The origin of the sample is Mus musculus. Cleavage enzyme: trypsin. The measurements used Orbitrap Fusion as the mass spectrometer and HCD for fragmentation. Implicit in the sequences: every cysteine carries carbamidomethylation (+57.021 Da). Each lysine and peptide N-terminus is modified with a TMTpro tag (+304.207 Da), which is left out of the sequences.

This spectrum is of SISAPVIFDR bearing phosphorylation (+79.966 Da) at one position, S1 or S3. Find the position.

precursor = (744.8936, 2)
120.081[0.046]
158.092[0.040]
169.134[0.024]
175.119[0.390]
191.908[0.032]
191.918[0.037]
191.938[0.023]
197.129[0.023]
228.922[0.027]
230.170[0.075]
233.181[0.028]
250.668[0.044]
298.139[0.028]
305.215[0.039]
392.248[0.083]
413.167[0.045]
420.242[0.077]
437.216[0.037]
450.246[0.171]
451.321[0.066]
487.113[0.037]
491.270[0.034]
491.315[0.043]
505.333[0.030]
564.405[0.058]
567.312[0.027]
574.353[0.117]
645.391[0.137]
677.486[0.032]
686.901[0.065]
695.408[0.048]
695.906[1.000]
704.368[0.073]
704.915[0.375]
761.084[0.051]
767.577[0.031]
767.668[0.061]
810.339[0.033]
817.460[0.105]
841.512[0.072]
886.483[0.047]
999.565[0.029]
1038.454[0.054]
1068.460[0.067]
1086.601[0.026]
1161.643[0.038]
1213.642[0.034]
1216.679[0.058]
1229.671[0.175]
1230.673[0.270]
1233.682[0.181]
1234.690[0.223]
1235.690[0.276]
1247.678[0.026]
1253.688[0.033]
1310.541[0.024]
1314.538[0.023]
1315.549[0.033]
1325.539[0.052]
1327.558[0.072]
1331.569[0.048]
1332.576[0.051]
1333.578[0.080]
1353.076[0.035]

S3 fits b1 at 392.248 and b2 at 505.333; the alternative, S1, fails to. The position is S3, as in SIS(ph)APVIFDR.

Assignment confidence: 0.99
Peak labels: 175.119: y1, 437.216: y3, 817.460: y7, 392.248: b1, 505.333: b2, 158.092: y1-NH3, 886.483: y8-H3PO4, 999.565: y9-H3PO4, 574.353: b3-H3PO4, 645.391: b4-H3PO4, 841.512: b6-H3PO4, 695.906: precursor-H3PO4 2+, 120.081: immonium F, 305.215: intact tag